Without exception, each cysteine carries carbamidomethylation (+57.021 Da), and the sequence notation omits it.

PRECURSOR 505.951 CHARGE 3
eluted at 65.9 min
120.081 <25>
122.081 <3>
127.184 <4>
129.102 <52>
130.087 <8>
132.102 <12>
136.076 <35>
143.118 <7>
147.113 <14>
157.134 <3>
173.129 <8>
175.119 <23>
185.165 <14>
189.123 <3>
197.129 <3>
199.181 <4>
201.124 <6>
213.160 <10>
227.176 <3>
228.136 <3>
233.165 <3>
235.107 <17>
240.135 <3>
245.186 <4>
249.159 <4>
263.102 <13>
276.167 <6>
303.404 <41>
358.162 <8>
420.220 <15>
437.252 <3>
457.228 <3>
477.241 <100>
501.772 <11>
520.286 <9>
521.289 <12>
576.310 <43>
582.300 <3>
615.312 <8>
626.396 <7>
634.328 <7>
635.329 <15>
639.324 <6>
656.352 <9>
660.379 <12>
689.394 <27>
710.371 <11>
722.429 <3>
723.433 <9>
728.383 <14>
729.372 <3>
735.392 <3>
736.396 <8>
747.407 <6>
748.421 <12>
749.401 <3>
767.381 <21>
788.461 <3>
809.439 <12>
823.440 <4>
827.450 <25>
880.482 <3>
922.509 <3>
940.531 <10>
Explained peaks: y1 +R at 175.119, y2 +T at 276.167, y4 +GS at 420.220, y5 +G at 477.241, y6 +V at 576.310, y7 +L at 689.394, y8 +V at 788.461, b6 at 728.383, b7 +V at 827.450, b8 +L at 940.531, b2-H2O at 240.135, b6-H2O at 710.371, b7-H2O at 809.439, internal IDE at 358.162, internal DEIV at 457.228
Proposed peptide: EKIDEIVLVGGSTR - 0.99
PTMs: none | Formula: C65H114N18O23 | Monoisotopic mass: 1514.8304 Da | Intensity explained: 39% | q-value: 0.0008 | Precursor neutral mass: 1514.831 Da

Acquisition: Protein digestion was performed with trypsin. For these spectra the fragmentation method was HCD.